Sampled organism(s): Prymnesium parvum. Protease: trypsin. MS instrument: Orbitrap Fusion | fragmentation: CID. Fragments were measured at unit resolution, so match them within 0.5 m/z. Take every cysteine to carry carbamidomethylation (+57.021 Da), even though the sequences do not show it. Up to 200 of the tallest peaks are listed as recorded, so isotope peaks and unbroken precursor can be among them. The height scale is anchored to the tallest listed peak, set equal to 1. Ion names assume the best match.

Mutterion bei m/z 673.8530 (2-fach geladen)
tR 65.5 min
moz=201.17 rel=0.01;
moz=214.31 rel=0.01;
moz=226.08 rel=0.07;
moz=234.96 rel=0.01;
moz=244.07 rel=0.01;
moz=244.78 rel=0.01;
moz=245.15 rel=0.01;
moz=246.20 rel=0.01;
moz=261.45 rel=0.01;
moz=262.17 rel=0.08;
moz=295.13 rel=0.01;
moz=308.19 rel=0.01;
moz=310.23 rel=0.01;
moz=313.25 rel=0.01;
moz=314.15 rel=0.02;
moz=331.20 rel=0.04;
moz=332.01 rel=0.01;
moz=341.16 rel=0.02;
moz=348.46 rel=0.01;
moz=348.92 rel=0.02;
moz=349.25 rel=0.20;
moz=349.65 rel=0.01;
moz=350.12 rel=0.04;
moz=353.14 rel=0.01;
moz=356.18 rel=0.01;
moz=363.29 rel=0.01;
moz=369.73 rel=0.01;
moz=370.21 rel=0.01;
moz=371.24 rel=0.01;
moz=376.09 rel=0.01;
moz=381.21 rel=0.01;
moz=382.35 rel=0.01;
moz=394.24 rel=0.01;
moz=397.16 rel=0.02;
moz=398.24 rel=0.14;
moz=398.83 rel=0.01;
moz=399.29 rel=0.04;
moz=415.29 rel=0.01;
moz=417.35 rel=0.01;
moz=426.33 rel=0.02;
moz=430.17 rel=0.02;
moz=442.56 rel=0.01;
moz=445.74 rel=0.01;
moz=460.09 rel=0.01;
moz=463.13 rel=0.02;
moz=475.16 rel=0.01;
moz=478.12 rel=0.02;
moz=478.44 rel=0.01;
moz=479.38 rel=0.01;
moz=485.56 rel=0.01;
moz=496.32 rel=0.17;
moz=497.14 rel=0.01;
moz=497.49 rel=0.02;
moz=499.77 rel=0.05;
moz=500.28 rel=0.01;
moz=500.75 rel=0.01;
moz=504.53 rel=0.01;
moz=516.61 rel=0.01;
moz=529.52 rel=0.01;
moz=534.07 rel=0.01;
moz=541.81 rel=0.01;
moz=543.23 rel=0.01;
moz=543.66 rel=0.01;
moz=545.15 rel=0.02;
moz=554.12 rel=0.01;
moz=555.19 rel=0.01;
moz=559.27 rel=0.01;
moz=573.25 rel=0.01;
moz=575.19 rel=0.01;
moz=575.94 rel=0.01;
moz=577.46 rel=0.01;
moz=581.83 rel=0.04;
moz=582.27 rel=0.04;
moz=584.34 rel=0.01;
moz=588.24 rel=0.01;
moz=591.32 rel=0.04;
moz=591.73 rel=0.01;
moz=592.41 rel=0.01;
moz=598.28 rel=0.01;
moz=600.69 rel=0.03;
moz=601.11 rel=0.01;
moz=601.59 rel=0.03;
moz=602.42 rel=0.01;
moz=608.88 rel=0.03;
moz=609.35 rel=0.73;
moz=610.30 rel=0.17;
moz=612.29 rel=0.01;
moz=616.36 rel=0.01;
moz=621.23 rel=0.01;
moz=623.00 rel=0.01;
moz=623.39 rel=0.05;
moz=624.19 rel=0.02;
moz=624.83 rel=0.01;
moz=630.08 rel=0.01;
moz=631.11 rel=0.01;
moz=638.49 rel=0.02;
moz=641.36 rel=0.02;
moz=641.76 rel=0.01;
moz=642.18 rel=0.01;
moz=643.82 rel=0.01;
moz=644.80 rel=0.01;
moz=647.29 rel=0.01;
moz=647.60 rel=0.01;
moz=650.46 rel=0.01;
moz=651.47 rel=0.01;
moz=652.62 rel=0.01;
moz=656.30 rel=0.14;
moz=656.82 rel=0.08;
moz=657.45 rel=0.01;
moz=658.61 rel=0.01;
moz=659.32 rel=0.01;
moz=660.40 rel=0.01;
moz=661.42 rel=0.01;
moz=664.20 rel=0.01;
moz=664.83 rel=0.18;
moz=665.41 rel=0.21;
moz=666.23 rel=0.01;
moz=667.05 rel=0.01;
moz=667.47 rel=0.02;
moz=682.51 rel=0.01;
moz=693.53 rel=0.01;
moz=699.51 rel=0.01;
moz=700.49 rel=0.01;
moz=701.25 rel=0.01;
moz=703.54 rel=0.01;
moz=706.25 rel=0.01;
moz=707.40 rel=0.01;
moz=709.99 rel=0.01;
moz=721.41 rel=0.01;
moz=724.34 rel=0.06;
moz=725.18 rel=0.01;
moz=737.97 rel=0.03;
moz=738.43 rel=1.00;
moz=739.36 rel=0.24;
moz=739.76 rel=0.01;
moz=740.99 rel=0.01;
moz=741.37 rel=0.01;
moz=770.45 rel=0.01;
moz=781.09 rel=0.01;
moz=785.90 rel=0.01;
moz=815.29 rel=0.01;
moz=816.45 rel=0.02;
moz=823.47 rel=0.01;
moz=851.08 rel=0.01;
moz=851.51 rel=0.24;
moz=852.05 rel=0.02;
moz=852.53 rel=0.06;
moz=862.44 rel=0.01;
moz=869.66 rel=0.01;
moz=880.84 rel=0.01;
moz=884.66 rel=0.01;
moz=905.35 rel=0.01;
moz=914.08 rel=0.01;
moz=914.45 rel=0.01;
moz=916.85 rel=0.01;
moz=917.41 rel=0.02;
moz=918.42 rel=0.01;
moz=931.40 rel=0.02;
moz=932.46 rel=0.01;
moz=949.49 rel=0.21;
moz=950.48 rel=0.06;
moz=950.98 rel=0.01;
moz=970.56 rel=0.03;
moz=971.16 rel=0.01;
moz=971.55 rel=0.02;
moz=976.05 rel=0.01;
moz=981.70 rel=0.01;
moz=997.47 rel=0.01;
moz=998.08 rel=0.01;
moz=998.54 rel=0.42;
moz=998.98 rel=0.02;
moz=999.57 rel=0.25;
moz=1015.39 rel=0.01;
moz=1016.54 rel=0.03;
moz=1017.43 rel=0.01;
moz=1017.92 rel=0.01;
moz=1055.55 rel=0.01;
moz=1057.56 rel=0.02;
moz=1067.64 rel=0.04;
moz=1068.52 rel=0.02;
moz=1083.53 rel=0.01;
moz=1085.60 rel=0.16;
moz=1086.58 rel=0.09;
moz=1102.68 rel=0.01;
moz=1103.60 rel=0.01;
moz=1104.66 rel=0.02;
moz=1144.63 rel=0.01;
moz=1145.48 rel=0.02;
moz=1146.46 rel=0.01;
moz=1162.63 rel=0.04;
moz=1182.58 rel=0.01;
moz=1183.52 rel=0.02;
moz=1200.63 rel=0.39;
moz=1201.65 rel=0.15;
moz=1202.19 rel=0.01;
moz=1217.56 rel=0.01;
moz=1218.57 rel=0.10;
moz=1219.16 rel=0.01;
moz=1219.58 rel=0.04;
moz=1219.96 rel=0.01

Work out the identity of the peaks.
262.17: y2 | 349.25: y3 | 496.32: y4 | 609.35: y5 | 724.34: y6 | 949.49: y8 | 1162.63: y10 | 581.83: y10++ | 398.24: b4 | 623.39: b6 | 738.43: b7 | 851.51: b8 | 998.54: b9 | 499.77: b9++ | 1085.60: b10 | 1200.63: b11 | 331.20: y3-H2O | 591.32: y5-H2O | 1067.64: b10-H2O | 970.56: a9 | 664.83: prec-H2O++ | 497.14: y4 iso1 | 610.30: y5 iso1 | 725.18: y6 iso1 | 739.36: b7 iso1 | 950.48: y8 iso1 | 1086.58: b10 iso1 | 1201.65: b11 iso1

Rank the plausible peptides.
ALGRPQDLFSDK [99%]

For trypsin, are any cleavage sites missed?
The peptide contains none.

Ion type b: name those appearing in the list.
b4, b6, b7, b8, b9, b10 and b11.

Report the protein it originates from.
Photosystem I P700 chlorophyll A apoprotein A1 (psaA, Q8MAF8), residues 400 to 411.